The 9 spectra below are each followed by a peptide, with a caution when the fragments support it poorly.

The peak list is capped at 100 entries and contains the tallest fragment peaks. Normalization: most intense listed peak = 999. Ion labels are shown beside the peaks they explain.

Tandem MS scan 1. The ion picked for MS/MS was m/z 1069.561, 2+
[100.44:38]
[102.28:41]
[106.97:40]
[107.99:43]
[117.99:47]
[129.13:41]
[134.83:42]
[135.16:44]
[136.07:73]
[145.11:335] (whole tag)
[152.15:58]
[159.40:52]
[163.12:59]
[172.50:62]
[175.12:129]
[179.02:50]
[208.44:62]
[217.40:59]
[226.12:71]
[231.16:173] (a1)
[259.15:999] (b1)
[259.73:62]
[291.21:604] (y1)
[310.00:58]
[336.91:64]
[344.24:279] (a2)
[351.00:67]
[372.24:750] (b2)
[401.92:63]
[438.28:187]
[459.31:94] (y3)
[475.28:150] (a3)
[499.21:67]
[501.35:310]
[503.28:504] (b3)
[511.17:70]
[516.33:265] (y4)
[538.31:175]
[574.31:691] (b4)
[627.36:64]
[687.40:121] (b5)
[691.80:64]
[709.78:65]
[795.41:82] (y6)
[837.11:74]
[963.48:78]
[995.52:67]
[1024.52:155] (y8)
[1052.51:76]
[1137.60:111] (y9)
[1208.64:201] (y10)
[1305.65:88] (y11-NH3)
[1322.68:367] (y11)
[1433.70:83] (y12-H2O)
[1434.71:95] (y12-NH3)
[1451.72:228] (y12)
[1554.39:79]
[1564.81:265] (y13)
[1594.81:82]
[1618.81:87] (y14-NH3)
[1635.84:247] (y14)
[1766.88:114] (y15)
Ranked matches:
  [iTRAQ4plex]-NIMALENAITQQEGPAK[iTRAQ4plex] and a sodium ion in place of a proton (+21.982 Da), position not fixed by the fragments	fairly high, 90%
Source protein: Tektin-1 (Tekt1, Q9DAJ2); Taxon: Mus musculus; Measured neutral mass: 2137.107 Da

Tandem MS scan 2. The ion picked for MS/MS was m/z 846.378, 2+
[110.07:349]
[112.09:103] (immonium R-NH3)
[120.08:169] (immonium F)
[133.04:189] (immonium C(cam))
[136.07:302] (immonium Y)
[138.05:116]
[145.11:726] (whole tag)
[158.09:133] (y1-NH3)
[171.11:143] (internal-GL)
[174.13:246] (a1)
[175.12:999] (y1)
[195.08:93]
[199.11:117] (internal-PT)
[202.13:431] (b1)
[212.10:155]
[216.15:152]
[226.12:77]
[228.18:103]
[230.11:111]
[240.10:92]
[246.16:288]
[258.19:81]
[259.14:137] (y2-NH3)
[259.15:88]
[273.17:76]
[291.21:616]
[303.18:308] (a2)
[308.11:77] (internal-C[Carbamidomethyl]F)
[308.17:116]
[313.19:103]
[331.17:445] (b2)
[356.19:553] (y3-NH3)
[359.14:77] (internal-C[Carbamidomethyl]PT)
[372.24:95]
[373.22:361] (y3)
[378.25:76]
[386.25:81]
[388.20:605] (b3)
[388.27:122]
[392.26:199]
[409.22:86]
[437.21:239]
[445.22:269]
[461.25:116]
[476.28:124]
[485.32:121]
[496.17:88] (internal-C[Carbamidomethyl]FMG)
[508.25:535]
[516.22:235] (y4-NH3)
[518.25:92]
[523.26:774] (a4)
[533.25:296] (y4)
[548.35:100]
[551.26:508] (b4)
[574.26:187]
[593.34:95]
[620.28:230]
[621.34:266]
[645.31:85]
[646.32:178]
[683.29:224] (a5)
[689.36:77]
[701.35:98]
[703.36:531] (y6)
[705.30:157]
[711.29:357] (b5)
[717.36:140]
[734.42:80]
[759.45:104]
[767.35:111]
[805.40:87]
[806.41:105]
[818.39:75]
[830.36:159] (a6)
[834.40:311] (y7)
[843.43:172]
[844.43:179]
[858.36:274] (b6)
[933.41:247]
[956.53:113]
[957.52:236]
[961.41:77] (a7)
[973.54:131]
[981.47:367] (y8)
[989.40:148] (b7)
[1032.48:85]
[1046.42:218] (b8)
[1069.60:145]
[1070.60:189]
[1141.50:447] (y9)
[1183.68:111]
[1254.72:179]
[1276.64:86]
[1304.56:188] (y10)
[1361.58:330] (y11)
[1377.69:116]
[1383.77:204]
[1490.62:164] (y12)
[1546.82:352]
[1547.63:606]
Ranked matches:
  [iTRAQ4plex]-GEGYC[Carbamidomethyl]FMGLC[Carbamidomethyl]PTR	high, 99%
Cleavages seen: 11 of 12; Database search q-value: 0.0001; Source protein: Disintegrin and metalloproteinase domain-containing protein 7 (Adam7, O35227); Taxon: Mus musculus; Measured neutral mass: 1690.741 Da; Cleavage: one end was not made by the enzyme; Residues the ladder does not order: P11-T12

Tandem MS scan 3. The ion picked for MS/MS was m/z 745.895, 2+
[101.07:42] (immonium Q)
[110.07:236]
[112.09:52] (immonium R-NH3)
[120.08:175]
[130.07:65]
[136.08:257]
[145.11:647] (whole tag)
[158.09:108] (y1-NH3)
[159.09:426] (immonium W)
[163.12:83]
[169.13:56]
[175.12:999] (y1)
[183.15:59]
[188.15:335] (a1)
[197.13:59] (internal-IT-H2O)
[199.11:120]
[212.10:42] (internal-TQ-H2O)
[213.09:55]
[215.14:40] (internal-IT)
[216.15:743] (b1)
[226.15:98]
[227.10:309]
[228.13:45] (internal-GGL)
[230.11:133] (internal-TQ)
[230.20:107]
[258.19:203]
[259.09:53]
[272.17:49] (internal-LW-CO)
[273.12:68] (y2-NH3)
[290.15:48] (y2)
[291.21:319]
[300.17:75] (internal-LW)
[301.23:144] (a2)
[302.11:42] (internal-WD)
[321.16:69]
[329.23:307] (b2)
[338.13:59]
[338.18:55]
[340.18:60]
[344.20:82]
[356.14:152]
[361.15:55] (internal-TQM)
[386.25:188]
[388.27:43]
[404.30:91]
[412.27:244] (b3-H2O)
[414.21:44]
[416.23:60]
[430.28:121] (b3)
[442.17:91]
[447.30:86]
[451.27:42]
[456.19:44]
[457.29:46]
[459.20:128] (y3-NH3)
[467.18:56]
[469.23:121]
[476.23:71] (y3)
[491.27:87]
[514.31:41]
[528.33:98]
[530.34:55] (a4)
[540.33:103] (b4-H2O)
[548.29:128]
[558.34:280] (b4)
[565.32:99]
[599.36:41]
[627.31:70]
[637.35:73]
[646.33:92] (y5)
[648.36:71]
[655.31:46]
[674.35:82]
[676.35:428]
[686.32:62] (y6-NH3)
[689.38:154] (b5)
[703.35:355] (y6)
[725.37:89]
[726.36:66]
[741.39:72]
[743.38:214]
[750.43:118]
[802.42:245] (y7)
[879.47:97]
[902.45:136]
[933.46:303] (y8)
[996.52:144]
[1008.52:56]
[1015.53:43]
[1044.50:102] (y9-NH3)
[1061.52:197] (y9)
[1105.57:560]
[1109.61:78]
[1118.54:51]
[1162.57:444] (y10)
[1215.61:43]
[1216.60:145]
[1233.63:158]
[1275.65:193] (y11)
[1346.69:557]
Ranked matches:
  [iTRAQ4plex]-AITQMVGGLWDR	high, 99%
Cleavages seen: 10 of 11; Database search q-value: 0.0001; Source protein: Protein SPMIP7 (Spmip7, Q5NC83); Taxon: Mus musculus; Measured neutral mass: 1489.775 Da; Cleavage: one end was not made by the enzyme; Residues the ladder does not order: G8-L9

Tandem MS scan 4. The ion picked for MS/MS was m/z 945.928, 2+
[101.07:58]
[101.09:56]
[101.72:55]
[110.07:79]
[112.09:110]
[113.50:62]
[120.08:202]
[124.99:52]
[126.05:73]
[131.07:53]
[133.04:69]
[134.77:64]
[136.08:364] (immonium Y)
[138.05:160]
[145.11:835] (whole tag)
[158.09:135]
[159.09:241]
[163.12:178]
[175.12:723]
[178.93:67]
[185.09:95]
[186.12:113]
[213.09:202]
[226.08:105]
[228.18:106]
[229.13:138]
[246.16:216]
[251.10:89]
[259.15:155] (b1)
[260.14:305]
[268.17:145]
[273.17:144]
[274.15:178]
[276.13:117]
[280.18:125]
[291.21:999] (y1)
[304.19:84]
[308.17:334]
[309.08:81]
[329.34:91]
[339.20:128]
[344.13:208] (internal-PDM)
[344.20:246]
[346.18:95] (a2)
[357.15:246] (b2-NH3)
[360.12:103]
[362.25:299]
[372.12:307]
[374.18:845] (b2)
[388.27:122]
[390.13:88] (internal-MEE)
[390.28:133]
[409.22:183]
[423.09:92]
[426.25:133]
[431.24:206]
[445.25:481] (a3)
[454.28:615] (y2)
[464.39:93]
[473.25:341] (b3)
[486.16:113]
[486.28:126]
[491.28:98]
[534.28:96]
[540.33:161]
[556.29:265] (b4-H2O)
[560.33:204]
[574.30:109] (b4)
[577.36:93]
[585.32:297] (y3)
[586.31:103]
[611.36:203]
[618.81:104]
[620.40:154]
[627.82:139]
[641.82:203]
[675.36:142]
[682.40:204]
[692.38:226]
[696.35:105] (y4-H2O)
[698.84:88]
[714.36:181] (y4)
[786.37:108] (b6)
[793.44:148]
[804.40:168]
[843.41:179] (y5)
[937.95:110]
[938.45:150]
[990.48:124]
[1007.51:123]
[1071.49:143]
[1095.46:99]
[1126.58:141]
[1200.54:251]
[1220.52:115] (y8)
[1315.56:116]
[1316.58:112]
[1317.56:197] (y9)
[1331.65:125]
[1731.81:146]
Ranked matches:
  [iTRAQ4plex]-NN[Deamidated]VTPDMMEEMYK[iTRAQ4plex]	low, 55%
  [iTRAQ4plex]-N[Deamidated]NVTPDMMEEMYK[iTRAQ4plex]	low, 40%
Source protein: Large ribosomal subunit protein uL18 (Rpl5, P47962); Taxon: Mus musculus; Measured neutral mass: 1889.841 Da

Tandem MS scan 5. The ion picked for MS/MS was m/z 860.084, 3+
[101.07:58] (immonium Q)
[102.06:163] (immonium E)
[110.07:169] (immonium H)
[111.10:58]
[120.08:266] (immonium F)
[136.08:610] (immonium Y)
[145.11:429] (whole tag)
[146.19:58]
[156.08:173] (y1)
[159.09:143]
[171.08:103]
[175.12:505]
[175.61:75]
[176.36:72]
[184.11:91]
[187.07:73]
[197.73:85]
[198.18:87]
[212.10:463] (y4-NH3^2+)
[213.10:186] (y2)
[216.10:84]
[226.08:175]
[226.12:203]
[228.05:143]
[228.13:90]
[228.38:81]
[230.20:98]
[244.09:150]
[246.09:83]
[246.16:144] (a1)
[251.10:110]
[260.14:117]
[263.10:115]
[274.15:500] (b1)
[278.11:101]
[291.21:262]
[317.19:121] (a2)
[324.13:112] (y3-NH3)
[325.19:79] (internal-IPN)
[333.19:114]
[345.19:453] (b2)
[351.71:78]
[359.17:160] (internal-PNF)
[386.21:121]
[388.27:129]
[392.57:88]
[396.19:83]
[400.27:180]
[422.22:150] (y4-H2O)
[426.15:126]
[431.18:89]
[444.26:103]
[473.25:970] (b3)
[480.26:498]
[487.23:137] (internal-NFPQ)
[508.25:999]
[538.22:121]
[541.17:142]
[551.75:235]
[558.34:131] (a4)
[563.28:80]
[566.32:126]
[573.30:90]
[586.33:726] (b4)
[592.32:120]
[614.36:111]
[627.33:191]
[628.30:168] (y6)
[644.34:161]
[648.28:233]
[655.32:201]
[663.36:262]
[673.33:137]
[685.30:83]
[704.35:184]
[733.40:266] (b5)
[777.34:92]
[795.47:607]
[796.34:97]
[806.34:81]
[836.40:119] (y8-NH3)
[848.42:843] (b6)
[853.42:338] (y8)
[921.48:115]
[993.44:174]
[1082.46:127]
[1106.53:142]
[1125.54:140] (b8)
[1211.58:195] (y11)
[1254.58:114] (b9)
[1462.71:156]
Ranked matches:
  [iTRAQ4plex]-EAQIFDYNEIPNFPQSTVQGH	high, 99%
Cleavages seen: 13 of 20; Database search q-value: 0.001; Measured neutral mass: 2577.230 Da; Cleavage: one end was not made by the enzyme; Residues the ladder does not order: Y7-N8, P11-F13, P14-Q15, S16-Q19

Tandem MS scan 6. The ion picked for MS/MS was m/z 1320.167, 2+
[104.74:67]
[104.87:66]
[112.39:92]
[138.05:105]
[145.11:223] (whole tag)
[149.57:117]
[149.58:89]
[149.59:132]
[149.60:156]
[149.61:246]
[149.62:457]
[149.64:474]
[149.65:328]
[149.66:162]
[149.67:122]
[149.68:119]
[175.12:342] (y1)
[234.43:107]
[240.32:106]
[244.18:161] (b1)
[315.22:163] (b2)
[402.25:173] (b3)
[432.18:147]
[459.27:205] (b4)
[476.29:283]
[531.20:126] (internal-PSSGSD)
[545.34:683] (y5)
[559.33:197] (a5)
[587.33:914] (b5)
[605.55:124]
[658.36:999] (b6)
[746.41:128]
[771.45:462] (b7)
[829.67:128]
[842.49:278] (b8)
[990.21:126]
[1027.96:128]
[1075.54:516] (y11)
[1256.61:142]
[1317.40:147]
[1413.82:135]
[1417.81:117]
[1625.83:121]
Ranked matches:
  [iTRAQ4plex]-VASGQALAAFC[Carbamidomethyl]LTEPSSGSDVASIR picked at isotope +1	fairly high, 90%
Cleavages seen: 11 of 24; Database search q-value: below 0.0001; Source protein: Very long-chain specific acyl-CoA dehydrogenase, mitochondrial (Acadvl, P50544); Taxon: Mus musculus; Measured neutral mass: 2638.319 Da (M+1 peak); Residues the ladder does not order: A9-E14, P15-D20, V21-I24

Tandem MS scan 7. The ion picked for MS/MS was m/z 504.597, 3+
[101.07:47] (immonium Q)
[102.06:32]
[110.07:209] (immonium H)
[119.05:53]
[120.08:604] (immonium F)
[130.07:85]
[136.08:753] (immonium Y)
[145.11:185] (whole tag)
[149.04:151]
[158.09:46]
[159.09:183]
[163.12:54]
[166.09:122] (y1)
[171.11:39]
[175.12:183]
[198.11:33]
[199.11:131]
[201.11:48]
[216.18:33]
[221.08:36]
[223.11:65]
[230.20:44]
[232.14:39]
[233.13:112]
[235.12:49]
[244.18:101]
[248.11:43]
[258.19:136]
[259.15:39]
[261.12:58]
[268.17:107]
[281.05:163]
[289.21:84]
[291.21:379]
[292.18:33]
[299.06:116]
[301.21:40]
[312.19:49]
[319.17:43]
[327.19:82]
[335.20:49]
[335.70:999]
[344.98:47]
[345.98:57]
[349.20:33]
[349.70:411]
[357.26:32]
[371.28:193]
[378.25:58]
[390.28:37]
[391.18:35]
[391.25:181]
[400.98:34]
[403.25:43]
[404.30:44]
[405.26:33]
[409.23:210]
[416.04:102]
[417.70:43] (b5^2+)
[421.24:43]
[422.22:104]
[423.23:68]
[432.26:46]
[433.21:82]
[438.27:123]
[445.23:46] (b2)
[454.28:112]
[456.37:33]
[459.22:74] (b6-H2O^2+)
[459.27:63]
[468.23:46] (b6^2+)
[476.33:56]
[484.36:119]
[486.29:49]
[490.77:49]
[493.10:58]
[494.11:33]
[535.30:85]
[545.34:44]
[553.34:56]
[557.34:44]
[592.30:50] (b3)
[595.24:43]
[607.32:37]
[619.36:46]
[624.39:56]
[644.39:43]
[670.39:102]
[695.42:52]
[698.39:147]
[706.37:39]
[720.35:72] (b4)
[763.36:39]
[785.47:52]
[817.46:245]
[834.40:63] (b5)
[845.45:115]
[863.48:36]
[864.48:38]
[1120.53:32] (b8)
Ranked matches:
  [iTRAQ4plex]-HYFQNTQGLIF	medium, 70%
Measured neutral mass: 1510.769 Da

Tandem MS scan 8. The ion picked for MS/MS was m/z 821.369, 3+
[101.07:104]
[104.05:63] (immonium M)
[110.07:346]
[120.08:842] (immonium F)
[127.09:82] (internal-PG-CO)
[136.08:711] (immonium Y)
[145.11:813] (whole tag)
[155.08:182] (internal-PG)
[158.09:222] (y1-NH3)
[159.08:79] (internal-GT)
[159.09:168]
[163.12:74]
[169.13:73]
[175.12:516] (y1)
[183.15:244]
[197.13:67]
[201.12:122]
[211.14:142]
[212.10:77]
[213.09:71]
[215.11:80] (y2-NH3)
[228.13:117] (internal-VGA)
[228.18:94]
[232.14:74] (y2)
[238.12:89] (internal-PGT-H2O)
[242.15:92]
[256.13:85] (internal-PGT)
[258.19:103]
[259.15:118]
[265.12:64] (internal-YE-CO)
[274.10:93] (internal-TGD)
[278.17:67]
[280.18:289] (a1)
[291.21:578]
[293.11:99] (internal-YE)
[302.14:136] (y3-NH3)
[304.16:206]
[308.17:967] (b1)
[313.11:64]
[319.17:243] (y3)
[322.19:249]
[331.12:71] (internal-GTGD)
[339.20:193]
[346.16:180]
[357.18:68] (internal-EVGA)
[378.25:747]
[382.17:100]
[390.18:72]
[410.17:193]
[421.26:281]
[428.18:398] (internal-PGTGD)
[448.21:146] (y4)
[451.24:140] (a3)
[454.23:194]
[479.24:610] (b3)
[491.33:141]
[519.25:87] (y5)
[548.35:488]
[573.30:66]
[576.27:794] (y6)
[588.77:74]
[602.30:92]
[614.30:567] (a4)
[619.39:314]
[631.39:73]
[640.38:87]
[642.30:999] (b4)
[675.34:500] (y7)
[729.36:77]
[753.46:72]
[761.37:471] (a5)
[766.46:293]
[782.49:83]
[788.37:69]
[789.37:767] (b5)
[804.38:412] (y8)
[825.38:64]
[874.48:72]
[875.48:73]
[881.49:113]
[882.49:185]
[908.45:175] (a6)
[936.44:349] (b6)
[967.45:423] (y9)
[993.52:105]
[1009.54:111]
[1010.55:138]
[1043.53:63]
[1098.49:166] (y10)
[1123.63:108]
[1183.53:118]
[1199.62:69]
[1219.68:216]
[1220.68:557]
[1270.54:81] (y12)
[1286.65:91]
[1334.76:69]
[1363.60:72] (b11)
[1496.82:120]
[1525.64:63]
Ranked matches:
  [iTRAQ4plex]-YGNYFFPGTGDMYEVGAESGR picked at isotope +1	high, 99%
Cleavages seen: 16 of 20; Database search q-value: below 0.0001; Source protein: Histone deacetylase 3 (Hdac3, O88895); Taxon: Mus musculus; Measured neutral mass: 2461.085 Da (M+1 peak); Residues the ladder does not order: G2-N3, P7-T9, G10-D11

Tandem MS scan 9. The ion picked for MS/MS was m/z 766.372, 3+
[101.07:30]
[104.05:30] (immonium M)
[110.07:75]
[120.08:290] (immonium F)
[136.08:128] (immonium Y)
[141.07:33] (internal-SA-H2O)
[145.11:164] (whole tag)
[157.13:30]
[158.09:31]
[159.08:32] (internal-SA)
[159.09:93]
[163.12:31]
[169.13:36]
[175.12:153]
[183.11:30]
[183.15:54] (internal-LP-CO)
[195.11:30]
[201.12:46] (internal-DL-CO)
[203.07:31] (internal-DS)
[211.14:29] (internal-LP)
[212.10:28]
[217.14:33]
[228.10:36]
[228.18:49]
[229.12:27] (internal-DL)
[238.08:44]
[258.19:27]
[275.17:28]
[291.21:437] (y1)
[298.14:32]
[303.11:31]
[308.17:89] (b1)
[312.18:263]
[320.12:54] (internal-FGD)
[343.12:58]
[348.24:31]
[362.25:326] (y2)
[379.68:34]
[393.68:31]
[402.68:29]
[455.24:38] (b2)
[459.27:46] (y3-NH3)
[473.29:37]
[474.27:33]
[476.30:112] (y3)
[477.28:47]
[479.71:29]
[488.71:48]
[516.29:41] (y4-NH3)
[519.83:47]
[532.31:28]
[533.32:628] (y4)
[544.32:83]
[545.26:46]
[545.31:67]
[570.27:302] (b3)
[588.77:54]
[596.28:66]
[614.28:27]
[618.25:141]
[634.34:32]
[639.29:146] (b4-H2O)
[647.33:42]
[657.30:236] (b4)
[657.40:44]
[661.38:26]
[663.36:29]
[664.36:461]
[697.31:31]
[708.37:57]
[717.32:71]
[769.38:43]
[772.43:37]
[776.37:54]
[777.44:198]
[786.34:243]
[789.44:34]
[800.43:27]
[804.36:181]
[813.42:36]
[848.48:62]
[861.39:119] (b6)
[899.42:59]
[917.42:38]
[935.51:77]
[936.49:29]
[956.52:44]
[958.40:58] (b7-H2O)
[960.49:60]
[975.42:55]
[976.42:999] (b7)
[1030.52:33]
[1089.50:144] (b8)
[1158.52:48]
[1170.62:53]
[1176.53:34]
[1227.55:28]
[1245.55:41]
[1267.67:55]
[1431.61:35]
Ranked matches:
  [iTRAQ4plex]-YFDSFGDLPSASAIM[Oxidation]GNAK[iTRAQ4plex] picked at isotope +2	fairly high, 90%
Cleavages seen: 11 of 18; Measured neutral mass: 2296.094 Da (M+2 peak); Residues the ladder does not order: F5-G6, P9-M15

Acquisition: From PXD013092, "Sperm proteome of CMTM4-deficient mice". The sample comes from Mus musculus. Conditions of this sample: material: sperm; itraq mix: Cmtm4 knockout and wild type. Digestion: trypsin. The instrument used was Q Exactive.